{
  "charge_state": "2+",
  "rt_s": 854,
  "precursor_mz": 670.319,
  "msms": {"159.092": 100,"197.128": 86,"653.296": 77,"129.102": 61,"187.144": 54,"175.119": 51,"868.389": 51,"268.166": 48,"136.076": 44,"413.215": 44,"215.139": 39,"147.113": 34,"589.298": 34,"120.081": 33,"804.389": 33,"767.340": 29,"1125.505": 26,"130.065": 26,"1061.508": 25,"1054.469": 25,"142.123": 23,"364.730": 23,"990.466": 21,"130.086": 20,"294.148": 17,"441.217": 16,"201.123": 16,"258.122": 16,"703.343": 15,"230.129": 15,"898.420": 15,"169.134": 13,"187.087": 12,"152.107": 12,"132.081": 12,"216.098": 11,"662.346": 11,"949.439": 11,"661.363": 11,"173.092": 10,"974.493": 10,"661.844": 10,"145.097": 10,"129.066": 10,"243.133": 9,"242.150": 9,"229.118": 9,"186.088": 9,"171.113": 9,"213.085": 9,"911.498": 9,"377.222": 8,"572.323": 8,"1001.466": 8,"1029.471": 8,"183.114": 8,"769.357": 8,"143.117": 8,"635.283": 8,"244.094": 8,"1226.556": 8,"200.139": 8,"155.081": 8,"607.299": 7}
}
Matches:
1. LTAWTNPDFM(ox)K [0.99]
Chemical formula: C61H90N14O18S
Theoretical neutral mass: 1338.6278 Da
Cleavages seen: 9 of 10
Neutral mass: 1338.623 Da
Residues whose order the peaks leave open: P7-D8
Peak assignments: 120.081: Imm-F | 129.102: y1-H2O | 130.086: y1-NH3 | 145.097: TA-CO internal | 147.113: y1 | 155.081: TA-H2O internal | 159.092: Imm-W | 173.092: TA internal | 187.144: a2 | 197.128: b2-H2O | 213.085: PD internal | 215.139: b2 | 216.098: TN internal | 230.129: AW-CO internal | 258.122: AW internal | 268.166: b3-H2O | 294.148: y2 | 441.217: y3 | 589.298: y5-CH4SO | 635.283: y5-H2O | 653.296: y5 | 703.343: y6-CH4SO | 767.340: y6 | 804.389: y7-CH4SO | 868.389: y7 | 990.466: y8-CH4SO | 1029.471: b9-NH3 | 1054.469: y8 | 1061.508: y9-CH4SO | 1125.505: y9 | 1226.556: y10

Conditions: Sample conditions: strain: H9c2. Proteins were proteolysed with trypsin. Method used for fragmentation: HCD.